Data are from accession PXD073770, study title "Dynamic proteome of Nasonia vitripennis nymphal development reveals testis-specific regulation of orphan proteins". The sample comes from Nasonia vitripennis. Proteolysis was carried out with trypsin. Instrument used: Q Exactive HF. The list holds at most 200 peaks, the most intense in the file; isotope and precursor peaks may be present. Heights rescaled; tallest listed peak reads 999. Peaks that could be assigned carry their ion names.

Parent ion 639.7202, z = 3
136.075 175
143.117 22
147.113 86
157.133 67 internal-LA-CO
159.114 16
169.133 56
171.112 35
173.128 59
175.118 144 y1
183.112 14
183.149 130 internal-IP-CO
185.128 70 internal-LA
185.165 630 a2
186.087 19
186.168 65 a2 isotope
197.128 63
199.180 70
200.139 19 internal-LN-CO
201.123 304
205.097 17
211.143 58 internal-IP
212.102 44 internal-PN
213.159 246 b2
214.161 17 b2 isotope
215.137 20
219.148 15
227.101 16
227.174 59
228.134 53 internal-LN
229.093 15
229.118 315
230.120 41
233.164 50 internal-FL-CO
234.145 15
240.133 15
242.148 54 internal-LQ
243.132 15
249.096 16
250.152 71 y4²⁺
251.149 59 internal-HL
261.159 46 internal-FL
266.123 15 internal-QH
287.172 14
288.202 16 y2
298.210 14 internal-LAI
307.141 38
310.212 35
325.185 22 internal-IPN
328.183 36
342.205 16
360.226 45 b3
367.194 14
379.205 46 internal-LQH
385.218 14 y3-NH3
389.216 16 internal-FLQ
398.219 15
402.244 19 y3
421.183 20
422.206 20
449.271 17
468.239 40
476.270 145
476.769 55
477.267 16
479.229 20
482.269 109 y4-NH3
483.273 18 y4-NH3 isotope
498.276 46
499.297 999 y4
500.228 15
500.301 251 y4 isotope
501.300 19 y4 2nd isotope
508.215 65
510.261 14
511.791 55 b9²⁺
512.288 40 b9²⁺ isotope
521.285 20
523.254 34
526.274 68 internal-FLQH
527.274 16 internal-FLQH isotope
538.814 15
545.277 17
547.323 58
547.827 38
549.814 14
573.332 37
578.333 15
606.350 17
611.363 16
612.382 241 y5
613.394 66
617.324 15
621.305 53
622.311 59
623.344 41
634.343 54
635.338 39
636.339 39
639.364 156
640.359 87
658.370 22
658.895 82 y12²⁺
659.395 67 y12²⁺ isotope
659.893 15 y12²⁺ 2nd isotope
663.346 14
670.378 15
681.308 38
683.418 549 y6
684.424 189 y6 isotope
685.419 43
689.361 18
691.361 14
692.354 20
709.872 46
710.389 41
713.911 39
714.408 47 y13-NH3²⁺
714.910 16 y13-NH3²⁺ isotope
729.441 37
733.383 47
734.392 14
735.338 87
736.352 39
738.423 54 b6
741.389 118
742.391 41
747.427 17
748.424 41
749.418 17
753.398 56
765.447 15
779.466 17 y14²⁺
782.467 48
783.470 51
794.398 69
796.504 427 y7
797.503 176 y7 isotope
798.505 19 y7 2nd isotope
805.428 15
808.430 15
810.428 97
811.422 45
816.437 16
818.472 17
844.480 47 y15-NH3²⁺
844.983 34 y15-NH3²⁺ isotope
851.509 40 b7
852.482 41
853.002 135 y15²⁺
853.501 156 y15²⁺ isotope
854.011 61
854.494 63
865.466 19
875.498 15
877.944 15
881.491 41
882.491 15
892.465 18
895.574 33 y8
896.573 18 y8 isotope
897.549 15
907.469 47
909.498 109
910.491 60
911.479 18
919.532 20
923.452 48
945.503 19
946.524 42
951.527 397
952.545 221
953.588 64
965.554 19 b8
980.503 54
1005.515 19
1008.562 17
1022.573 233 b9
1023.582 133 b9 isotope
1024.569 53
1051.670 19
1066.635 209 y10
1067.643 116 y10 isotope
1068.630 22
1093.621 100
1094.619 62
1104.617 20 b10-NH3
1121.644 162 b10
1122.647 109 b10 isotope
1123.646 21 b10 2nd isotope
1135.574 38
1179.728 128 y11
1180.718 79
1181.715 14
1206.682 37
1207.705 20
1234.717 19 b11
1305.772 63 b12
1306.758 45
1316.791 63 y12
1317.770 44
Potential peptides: {"LVFLQHLNGVLAIPNIR": 0.99}
Modified residues: none
Chemical formula: C90H149N25O21
Theoretical neutral mass: 1916.1360 Da
Error: +1.5 ppm